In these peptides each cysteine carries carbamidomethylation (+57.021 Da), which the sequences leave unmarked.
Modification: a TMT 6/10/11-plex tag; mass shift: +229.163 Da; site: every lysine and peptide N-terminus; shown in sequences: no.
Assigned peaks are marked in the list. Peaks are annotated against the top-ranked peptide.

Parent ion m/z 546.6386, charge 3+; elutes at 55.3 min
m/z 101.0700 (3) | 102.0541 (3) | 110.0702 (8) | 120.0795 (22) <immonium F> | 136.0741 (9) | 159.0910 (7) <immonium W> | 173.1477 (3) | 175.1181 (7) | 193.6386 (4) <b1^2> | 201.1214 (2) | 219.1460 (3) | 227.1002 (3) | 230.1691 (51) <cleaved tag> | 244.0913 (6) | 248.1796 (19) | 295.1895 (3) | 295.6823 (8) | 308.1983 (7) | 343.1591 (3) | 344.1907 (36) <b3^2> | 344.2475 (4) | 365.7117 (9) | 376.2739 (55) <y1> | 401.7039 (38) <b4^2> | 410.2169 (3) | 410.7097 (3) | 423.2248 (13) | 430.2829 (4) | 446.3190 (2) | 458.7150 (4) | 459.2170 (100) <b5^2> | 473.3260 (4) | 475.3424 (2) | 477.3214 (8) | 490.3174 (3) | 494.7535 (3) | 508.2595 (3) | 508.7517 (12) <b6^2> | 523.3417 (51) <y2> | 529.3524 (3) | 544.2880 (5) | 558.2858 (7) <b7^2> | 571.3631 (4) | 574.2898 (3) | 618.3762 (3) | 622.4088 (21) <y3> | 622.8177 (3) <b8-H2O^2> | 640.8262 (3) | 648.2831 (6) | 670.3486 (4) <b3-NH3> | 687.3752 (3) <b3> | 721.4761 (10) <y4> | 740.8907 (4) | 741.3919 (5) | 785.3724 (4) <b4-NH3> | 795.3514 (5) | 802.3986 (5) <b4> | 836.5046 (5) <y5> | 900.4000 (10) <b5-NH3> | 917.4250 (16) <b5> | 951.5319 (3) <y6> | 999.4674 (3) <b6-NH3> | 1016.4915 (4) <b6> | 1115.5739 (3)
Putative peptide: RWDDDVVFK (99%)
Chemical formula: C70[13C]8H118N16[15N]2O20 | Precursor mass error: -2.4 ppm | Explained intensity: 71% | Backbone bonds with an ion: 7 of 8 | Organism: Mus musculus | Observed mass: 1636.894 Da

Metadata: Species: Mus musculus. Sample conditions: material: CD4+ T cell blasts; extract: streptavidin affinity purification; mixed: p110δ-AviTag vs control pull-down, unstimulated vs TCR-stimulated. Peptides were generated by digestion with trypsin. Instrument: Q Exactive Plus (fragmentation by HCD).